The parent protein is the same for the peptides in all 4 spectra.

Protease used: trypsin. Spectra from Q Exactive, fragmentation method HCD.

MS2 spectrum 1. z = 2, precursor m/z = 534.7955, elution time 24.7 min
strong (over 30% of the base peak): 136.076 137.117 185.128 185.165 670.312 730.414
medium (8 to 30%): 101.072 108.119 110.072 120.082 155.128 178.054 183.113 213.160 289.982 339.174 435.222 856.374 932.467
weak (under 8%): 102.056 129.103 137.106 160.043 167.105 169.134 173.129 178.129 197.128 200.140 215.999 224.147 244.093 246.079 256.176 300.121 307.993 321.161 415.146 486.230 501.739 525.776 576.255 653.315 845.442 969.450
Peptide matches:
* K[Label:13C(6)15N(2)]SDPVVSYR[Label:13C(6)15N(4)] [99%]
Peaks accounted for: 185.128 y1, 435.222 y3, 730.414 y6, 845.442 y7, 932.467 y8, 224.147 b2, 339.174 b3, 321.161 b3-H2O, 300.121 int(SDP), 136.076 imm Y

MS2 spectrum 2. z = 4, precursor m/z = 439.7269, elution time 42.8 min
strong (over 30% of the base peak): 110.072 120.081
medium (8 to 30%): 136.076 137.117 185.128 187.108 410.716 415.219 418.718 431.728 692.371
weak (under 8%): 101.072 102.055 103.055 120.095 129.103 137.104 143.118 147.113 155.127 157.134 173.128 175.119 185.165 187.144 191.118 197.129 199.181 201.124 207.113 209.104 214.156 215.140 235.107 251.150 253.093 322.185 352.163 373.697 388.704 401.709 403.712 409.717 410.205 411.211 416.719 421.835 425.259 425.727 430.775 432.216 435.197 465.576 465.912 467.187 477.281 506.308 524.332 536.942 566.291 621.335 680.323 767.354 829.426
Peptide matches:
* FDVHDVTLHADAIHR[Label:13C(6)15N(4)] [99%]
Peaks accounted for: 185.128 y1, 322.185 y2, 506.308 y4, 621.335 y5, 692.371 y6, 829.426 y7, 415.219 y7(2+), 465.576 y12(3+), 536.942 y14(3+), 235.107 a2, 173.128 int(VT-CO), 187.144 int(TL-CO), 197.129 int(TL-H2O), 201.124 int(VT), 209.104 int(HA), 215.140 int(TL), 251.150 int(LH), 253.093 int(HD), 352.163 int(DVH), 467.187 int(DVHD), 110.072 imm H, 120.081 imm F

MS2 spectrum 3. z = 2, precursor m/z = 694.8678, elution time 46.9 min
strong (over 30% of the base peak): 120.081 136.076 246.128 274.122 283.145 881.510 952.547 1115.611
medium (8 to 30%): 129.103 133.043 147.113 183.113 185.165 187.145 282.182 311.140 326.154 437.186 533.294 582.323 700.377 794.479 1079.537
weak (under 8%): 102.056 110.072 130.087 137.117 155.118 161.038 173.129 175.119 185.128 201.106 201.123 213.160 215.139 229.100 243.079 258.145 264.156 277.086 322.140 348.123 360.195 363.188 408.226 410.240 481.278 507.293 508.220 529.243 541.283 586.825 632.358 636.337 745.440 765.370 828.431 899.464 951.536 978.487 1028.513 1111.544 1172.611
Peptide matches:
* C[Carbamidomethyl]LYASVLTAQPR[Label:13C(6)15N(4)] [99%]
Peaks accounted for: 185.128 y1, 282.182 y2, 410.240 y3, 481.278 y4, 582.323 y5, 794.479 y7, 881.510 y8, 952.547 y9, 1115.611 y10, 274.122 b2, 437.186 b3, 508.220 b4, 133.043 a1, 246.128 a2, 185.165 int(VL-CO), 187.145 int(LT-CO), 213.160 int(VL), 215.139 int(LT), 258.145 int(ASV), 322.140 int(YAS), 136.076 imm Y

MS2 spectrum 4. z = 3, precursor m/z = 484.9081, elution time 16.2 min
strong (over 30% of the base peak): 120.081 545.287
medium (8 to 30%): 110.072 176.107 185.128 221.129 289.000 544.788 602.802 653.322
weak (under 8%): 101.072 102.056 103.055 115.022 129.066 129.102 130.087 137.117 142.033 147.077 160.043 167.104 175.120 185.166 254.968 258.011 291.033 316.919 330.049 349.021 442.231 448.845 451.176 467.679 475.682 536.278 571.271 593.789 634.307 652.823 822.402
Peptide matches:
* FTDTR[Label:13C(6)15N(4)]K[Label:13C(6)15N(2)]DEQER[Label:13C(6)15N(4)] [99%]
Peaks accounted for: 185.128 y1, 442.231 y3, 571.271 y4, 822.402 y6, 545.287 y8(2+), 602.802 y9(2+), 653.322 y10(2+), 536.278 y8-H2O(2+), 593.789 y9-H2O(2+), 221.129 a2, 101.072 imm Q, 102.056 imm E, 120.081 imm F

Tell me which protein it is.
Elongation factor 2 (EEF2, P13639, Homo sapiens).

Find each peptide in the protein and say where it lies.
FTDTRKDEQER (56-66), KSDPVVSYR (572-580), FDVHDVTLHADAIHR (702-716), CLYASVLTAQPR (728-739).

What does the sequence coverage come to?
The peptides include 47 of the 858 residues of the protein (5%).